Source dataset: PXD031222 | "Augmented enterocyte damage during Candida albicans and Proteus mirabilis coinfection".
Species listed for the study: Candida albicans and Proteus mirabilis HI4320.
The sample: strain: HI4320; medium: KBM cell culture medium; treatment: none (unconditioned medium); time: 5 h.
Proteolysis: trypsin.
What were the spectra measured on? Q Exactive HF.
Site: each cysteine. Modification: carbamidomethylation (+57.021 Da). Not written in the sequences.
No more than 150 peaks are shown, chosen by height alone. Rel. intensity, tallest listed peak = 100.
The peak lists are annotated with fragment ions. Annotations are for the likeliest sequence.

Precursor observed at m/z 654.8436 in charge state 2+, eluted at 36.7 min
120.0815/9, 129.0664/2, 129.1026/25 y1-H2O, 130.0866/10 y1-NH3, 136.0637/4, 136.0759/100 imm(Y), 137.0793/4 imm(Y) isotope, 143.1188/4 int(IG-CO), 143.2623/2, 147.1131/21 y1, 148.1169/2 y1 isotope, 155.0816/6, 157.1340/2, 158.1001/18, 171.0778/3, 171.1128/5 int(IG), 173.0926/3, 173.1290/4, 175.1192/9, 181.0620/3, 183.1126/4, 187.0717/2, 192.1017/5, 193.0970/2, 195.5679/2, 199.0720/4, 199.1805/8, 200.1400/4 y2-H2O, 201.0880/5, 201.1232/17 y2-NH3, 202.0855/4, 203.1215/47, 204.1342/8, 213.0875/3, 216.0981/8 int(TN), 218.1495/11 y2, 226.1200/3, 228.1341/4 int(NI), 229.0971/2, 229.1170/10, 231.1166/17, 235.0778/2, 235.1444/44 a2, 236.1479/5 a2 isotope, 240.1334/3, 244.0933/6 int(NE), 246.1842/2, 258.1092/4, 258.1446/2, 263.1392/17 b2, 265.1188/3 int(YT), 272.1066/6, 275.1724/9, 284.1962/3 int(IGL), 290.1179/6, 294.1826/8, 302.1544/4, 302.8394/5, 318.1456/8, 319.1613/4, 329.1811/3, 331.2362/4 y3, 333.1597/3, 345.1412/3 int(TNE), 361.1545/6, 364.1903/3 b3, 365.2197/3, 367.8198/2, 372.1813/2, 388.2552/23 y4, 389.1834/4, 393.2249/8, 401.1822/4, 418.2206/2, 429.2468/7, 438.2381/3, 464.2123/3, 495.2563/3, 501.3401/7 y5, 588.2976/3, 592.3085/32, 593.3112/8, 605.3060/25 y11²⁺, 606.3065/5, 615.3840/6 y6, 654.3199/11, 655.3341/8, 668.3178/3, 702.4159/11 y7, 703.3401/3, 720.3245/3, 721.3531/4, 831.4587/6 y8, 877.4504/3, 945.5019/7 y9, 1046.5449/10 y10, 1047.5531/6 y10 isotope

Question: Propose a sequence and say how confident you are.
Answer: VYTNESNIGLAK
Match confidence: 0.99
Looks chimeric with: MVAEGVEPGYAGK/2 at m/z 654.32, with y2 204.1342, b2 231.1166, y3 275.1724, b3 302.1544, y4 438.2381, y5 495.2563, y6 592.3085, y7 721.3531